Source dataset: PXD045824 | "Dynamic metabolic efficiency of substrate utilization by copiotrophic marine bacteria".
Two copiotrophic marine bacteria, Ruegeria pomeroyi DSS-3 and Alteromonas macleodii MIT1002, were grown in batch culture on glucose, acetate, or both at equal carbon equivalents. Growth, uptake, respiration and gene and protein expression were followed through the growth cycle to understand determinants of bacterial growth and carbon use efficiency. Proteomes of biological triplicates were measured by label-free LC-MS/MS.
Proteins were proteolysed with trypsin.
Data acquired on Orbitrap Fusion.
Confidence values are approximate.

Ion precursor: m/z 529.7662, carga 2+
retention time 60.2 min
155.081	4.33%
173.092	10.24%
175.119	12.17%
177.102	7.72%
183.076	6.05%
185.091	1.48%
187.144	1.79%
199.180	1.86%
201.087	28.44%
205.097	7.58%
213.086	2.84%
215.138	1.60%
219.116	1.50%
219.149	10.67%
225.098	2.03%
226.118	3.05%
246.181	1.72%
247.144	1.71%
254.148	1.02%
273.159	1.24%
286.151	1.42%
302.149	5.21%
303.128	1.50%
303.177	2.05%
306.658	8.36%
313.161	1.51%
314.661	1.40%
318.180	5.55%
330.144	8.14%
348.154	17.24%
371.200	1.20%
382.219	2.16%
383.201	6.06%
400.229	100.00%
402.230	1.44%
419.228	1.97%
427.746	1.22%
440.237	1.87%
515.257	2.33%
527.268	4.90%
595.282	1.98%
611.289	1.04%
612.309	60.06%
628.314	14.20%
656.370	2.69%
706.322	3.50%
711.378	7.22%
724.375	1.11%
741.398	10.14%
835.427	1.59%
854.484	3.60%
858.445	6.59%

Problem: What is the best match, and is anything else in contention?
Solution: EAFVPDPQR
Est. probability: 0.99

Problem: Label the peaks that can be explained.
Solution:
  175.119 y1
  303.177 y2
  400.229 y3
  515.257 y4
  612.309 y5
  306.658 y5++
  711.378 y6
  858.445 y7
  201.087 b2
  348.154 b3
  286.151 y2-NH3
  382.219 y3-H2O
  383.201 y3-NH3
  595.282 y5-NH3
  183.076 b2-H2O
  330.144 b3-H2O
  173.092 a2
  185.091 internal PD-CO
  213.086 internal PD
  219.149 internal FV-CO
  226.118 internal PQ
  247.144 internal FV
  318.180 internal AFV

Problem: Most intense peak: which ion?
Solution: The ion observed at m/z 400.229 is y3. It represents the last 3 residues (PQR), charge 1+.

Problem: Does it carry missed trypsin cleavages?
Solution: There are none.

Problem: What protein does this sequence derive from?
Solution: Protein-L-isoaspartate O-methyltransferase (pcm-1, Q5LU20, Ruegeria pomeroyi), residues 36 to 44.